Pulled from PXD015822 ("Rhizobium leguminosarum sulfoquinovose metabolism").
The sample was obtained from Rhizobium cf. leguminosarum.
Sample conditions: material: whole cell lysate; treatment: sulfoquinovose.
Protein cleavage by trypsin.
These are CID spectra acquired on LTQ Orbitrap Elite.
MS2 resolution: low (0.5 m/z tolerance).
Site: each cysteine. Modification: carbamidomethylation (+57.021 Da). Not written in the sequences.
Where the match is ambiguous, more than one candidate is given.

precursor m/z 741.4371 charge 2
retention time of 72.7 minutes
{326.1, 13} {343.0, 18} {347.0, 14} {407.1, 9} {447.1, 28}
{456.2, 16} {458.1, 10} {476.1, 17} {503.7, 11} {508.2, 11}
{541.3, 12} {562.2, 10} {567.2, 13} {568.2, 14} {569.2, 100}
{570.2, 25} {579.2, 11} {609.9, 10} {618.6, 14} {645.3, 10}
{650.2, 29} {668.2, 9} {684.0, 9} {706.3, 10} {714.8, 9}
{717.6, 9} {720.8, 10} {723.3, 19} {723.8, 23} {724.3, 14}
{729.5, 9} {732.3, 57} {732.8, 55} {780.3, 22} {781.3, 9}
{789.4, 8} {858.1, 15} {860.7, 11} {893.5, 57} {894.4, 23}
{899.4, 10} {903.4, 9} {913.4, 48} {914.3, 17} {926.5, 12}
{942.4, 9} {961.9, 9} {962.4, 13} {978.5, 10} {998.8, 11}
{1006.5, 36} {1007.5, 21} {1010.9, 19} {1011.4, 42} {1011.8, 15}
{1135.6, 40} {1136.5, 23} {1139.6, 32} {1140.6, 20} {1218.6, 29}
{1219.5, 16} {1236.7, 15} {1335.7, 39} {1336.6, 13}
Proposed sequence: RADLIPNLIETVK
Probability: 99%
Next best: -
Modified residues: none; Molecular formula: C66H116N18O20; Theoretical neutral mass: 1480.8613 Da; Precursor mass error: -1.1 ppm; Bond coverage: 9 of 12; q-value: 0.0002; Residues whose order the peaks leave open: R1-D3, P6-N7
Marked peaks:
326.1	b3-NH3
347.0	y3
456.2	b4
476.1	y4
541.3	a5
569.2	b5
570.2	b5 isotope
732.3	precursor-H2O^2
780.3	b7
781.3	b7 isotope
893.5	b8
894.4	b8 isotope
913.4	y8
914.3	y8 isotope
978.5	a9
1006.5	b9
1007.5	b9 isotope
1135.6	b10
1136.5	b10 isotope
1139.6	y10
1140.6	y10 isotope
1218.6	b11-H2O
1236.7	b11
1335.7	b12
1336.6	b12 isotope